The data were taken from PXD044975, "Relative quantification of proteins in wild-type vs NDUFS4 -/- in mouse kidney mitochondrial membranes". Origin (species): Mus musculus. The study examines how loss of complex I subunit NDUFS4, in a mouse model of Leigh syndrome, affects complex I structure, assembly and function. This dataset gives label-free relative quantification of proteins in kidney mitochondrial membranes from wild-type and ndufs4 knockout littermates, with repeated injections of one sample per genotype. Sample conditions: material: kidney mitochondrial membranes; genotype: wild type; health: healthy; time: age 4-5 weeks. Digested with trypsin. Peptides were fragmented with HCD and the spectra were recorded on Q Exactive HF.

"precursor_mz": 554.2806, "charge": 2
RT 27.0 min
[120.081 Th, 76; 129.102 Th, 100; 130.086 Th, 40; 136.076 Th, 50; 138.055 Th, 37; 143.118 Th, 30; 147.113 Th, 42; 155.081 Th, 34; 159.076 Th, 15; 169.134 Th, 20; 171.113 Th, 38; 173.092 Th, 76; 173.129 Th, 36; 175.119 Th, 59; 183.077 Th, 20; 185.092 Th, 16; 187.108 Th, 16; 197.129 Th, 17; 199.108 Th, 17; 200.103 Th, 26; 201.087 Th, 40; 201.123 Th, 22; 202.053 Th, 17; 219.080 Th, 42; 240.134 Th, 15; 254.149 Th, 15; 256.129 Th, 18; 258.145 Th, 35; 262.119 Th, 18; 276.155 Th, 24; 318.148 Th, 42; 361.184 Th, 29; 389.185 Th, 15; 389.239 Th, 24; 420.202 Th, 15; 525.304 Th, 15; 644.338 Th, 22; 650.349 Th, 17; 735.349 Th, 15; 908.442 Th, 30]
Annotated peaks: 147.113 -> y1 +K, 276.155 -> y2 +E, 389.239 -> y3 +L, 200.103 -> b2 +AQ, 129.102 -> y1-H2O, 130.086 -> y1-NH3, 258.145 -> y2-H2O, 183.077 -> b2-NH3
Sequence: AQM[+15.9949]LQMLEK (60%); or AQMLQM[+15.9949]LEK (35%)
Protein match: Glycine N-acyltransferase (Glyat, Q91XE0) | Position in protein: 8-16